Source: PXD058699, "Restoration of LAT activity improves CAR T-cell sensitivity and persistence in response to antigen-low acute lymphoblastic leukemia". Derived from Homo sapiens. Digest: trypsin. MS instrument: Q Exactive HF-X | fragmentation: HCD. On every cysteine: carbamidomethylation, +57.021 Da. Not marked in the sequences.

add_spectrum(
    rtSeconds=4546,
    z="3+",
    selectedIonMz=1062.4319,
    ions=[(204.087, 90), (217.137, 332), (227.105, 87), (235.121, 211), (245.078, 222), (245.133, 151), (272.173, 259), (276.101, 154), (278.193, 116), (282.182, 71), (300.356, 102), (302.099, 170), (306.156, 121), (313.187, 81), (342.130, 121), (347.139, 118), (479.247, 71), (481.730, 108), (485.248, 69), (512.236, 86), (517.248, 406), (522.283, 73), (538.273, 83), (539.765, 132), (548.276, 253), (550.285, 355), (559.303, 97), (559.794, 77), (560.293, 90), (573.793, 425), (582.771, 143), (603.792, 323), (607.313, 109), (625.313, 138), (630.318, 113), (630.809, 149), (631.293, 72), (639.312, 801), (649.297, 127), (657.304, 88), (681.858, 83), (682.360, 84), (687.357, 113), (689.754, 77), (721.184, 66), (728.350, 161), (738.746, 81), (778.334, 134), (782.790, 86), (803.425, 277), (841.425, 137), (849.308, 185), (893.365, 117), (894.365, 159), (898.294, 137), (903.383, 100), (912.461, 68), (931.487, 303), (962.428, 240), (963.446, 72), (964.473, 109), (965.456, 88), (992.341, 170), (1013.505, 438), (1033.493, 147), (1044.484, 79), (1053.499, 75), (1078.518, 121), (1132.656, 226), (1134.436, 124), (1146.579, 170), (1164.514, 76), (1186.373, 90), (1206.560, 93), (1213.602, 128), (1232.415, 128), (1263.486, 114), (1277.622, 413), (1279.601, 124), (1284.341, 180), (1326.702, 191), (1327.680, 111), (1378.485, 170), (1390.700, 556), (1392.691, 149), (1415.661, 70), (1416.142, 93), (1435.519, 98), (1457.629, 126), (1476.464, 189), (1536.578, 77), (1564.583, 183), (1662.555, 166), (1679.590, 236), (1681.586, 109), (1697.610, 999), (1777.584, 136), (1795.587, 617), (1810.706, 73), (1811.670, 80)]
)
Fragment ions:
mz,ion
1284.341,y11
1795.587,y16
898.294,y16^2
245.133,b2 +ML
479.247,b4 +PH
550.285,b5 +A
803.425,b8 +PGV
931.487,b9 +Q
1078.518,b10 +M(ox)
539.765,b10^2
603.792,b11^2 +Q
1277.622,b12 +A
639.312,b12^2
1390.700,b13 +I
245.078,y2-18
302.099,y3-18
1186.373,y11-98
1697.610,y16-98
1777.584,y16-18
849.308,y16-98^2
1810.706,y17-98
1326.702,b13-64
217.137,a2
522.283,a5
227.105,internal-PE
235.121,internal-PH
276.101,internal-QM(ox)
282.182,internal-AIP
306.156,internal-PHA
313.187,internal-QAI
342.130,internal-PED
347.139,internal-M(ox)QA
512.236,internal-PEDAV
559.303,internal-PHAPGV
649.297,internal-PEDAVH
657.304,internal-PGVQM(ox)Q
Assignment: MLPHAPGVQM(ox)QAIPEDAVHEDS(ph)GDEDGED 90%
PTMs: oxidation on M10 and phosphorylation on S22; Mass error: +3.1 ppm; Share of listed intensity explained: 49%; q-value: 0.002; Protein match: Histone deacetylase 2 (HDAC2, Q92769); Residues: 373-401; Observed mass: 3184.274 Da